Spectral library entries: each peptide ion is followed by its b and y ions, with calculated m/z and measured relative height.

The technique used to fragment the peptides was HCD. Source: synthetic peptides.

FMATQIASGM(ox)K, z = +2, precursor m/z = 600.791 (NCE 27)
'147.113','0.049' "y1+"
'279.116','0.683' "b2+"
'294.148','0.024' "y2+"
'350.153','0.207' "b3+"
'351.170','0.098' "y3+"
'375.694','0.024' "y7++"
'426.218','0.037' "y8++"
'438.202','0.219' "y4+"
'451.201','0.061' "b4+"
'461.737','0.037' "y9++"
'509.239','0.378' "y5+"
'527.257','0.061' "y10++"
'579.260','0.049' "b5+"
'622.323','0.293' "y6+"
'692.344','0.037' "b6+"
'750.381','0.232' "y7+"
'763.381','0.012' "b7+"
'851.429','0.427' "y8+"
'922.466','1.000' "y9+"
'1053.507','0.085' "y10+"

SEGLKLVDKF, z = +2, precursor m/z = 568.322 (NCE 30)
'166.086','0.400' "y1+"
'217.082','1.000' "b2+"
'274.103','0.670' "b3+"
'294.181','0.540' "y2+"
'387.187','0.280' "b4+"
'409.208','0.350' "y3+"
'460.284','0.800' "y8++"
'485.782','0.240' "b9++"
'508.277','0.170' "y4+"
'515.282','0.100' "b5+"
'524.805','0.130' "y9++"
'621.361','0.280' "y5+"
'628.366','0.370' "b6+"
'727.435','0.650' "b7+"
'749.456','0.430' "y6+"
'842.462','0.950' "b8+"
'862.540','0.100' "y7+"
'919.561','0.600' "y8+"
'970.557','0.190' "b9+"

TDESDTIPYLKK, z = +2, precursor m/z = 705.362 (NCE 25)
'147.113','0.080' "y1+"
'217.082','0.400' "b2+"
'275.208','0.130' "y2+"
'346.124','0.200' "b3+"
'388.292','0.060' "y3+"
'433.157','0.080' "b4+"
'532.803','0.060' "y9++"
'548.183','0.090' "b5+"
'551.355','0.040' "y4+"
'597.324','0.460' "y10++"
'648.408','1.000' "y5+"
'649.231','0.130' "b6+"
'654.838','0.170' "y11++"
'761.492','0.140' "y6+"
'762.315','0.110' "b7+"
'862.540','0.250' "y7+"
'977.567','0.240' "y8+"
'1064.599','0.430' "y9+"
'1135.515','0.020' "b10+"
'1193.641','0.220' "y10+"
'1308.668','0.010' "y11+"

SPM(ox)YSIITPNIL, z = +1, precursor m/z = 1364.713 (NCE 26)
'332.127','0.078' "b3+"
'456.282','0.478' "y4+"
'495.191','0.422' "b4+"
'557.329','0.467' "y5+"
'582.223','0.444' "b5+"
'670.413','0.067' "y6+"
'695.307','0.667' "b6+"
'783.497','0.044' "y7+"
'808.391','0.844' "b7+"
'870.529','0.033' "y8+"
'909.439','1.000' "b8+"
'1006.491','0.033' "b9+"
'1120.534','0.089' "b10+"
'1233.618','0.389' "b11+"

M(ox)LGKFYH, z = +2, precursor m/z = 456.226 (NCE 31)
'156.077','1.000' "y1+"
'261.127','0.100' "b2+"
'318.148','0.030' "b3+"
'319.140','0.290' "y2+"
'382.708','0.090' "y6++"
'466.208','0.230' "y3+"
'594.303','0.090' "y4+"
'651.325','0.470' "y5+"
'764.409','0.140' "y6+"

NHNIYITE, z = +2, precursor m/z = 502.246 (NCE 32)
'148.060','0.670' "y1+"
'249.108','1.000' "y2+"
'252.109','0.530' "b2+"
'366.152','0.410' "b3+"
'479.236','0.770' "b4+"
'642.299','0.770' "b5+"
'755.383','0.210' "b6+"

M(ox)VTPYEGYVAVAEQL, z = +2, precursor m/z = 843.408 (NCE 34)
'132.102','0.250' "y1+"
'247.111','0.962' "b2+"
'260.160','0.862' "y2+"
'348.159','0.763' "b3+"
'389.203','0.125' "y3+"
'460.240','0.075' "y4+"
'559.309','0.075' "y5+"
'608.275','0.075' "b5+"
'737.317','0.162' "b6+"
'794.339','0.438' "b7+"
'957.402','1.000' "b8+"
'1056.471','0.375' "b9+"
'1127.508','0.587' "b10+"
'1226.576','0.062' "b11+"

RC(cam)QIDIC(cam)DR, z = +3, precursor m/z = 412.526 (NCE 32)
'175.119','0.500' "y1+"
'223.102','0.130' "b3++"
'225.592','0.010' "y3++"
'282.134','0.020' "y4++"
'290.146','0.150' "y2+"
'317.139','0.320' "b2+"
'337.158','0.020' "b5++"
'445.198','1.000' "b3+"
'450.177','0.810' "y3+"
'558.282','0.130' "b4+"
'563.261','0.560' "y4+"
'673.309','0.520' "b5+"
'678.288','0.610' "y5+"
'786.393','0.020' "b6+"
'791.372','0.040' "y6+"

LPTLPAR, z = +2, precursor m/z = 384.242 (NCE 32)
'175.119','0.150' "y1+"
'211.144','0.070' "b2+"
'246.156','0.010' "y2+"
'312.192','0.050' "b3+"
'327.700','0.440' "y6++"
'343.209','0.580' "y3+"
'456.293','0.450' "y4+"
'557.341','1.000' "y5+"
'654.393','0.330' "y6+"

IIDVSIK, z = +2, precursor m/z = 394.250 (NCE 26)
'147.113','0.070' "y1+"
'227.175','0.120' "b2+"
'260.197','0.060' "y2+"
'342.202','0.030' "b3+"
'347.229','0.120' "y3+"
'446.297','0.200' "y4+"
'561.324','1.000' "y5+"
'674.408','0.480' "y6+"

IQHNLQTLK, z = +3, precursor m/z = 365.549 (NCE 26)
'147.113','1.000' "y1+"
'190.108','0.029' "b3++"
'242.150','0.118' "b2+"
'247.130','0.177' "b4++"
'260.197','0.382' "y2+"
'301.697','0.059' "y5++"
'303.672','0.177' "b5++"
'361.245','0.853' "y3+"
'367.701','0.088' "b6++"
'379.209','0.353' "b3+"
'427.248','0.618' "y7++"
'489.303','0.559' "y4+"
'491.277','0.265' "y8++"
'493.252','0.588' "b4+"
'602.387','0.206' "y5+"
'606.336','0.177' "b5+"
'716.430','0.471' "y6+"
'734.394','0.029' "b6+"
'835.442','0.059' "b7+"

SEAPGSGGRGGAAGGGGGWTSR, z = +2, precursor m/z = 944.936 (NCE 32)
'175.119','0.120' "y1+"
'217.082','0.120' "b2+"
'262.151','0.040' "y2+"
'288.119','0.050' "b3+"
'363.199','0.030' "y3+"
'549.278','0.020' "y4+"
'606.299','0.050' "y5+"
'623.805','0.020' "y14++"
'652.316','0.020' "y15++"
'663.321','0.020' "y6+"
'670.801','0.030' "b18++"
'680.827','0.020' "y16++"
'720.342','0.030' "y7+"
'724.343','0.030' "y17++"
'752.854','0.020' "y18++"
'777.364','0.020' "y8+"
'799.369','0.050' "b9+"
'801.380','0.200' "y19++"
'834.385','0.080' "y9+"
'836.899','1.000' "y20++"
'856.391','0.010' "b10+"
'905.422','0.060' "y10+"
'913.412','0.010' "b11+"
'976.460','0.040' "y11+"
'984.449','0.020' "b12+"
'1033.481','0.040' "y12+"
'1055.486','0.040' "b13+"
'1090.502','0.180' "y13+"
'1112.508','0.020' "b14+"
'1169.529','0.020' "b15+"
'1226.551','0.020' "b16+"
'1283.572','0.020' "b17+"
'1340.594','0.030' "b18+"
'1526.673','0.020' "b19+"
'1714.753','0.040' "b21+"

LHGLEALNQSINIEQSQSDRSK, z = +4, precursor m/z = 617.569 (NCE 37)
'147.113','0.030' "y1+"
'195.627','0.010' "y3++"
'234.145','0.020' "y2+"
'251.150','0.360' "b2+"
'296.656','0.010' "y5++"
'308.172','0.230' "b3+"
'311.171','0.080' "b6++"
'367.713','0.020' "b7++"
'390.246','0.200' "y3+"
'404.201','0.030' "y7++"
'421.256','0.090' "b4+"
'424.735','0.020' "b8++"
'468.231','0.060' "y8++"
'488.764','0.020' "b9++"
'505.273','0.070' "y4+"
'532.280','0.050' "b10++"
'532.752','0.110' "y9++"
'550.298','0.220' "b5+"
'589.294','0.150' "y10++"
'592.305','0.240' "y5+"
'621.336','1.000' "b6+"
'646.315','0.370' "y11++"
'702.857','0.150' "y12++"
'720.363','0.150' "y6+"
'734.420','0.320' "b7+"
'746.374','0.200' "y13++"
'807.396','0.490' "y7+"
'810.403','0.030' "y14++"
'848.462','0.090' "b8+"
'867.424','0.040' "y15++"
'935.454','0.350' "y8+"
'959.485','0.020' "y17++"
'976.521','0.020' "b9+"
'1063.553','0.020' "b10+"
'1064.497','0.510' "y9+"
'1177.581','0.130' "y10+"
'1291.624','0.170' "y11+"
'1404.708','0.030' "y12+"

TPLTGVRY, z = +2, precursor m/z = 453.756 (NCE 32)
'199.108','0.150' "b2+"
'312.192','0.080' "b3+"
'338.182','0.020' "y2+"
'363.219','0.020' "b7++"
'403.232','0.270' "y7++"
'413.239','0.020' "b4+"
'437.251','0.020' "y3+"
'494.272','0.260' "y4+"
'595.320','1.000' "y5+"
'708.404','0.660' "y6+"
'805.457','0.130' "y7+"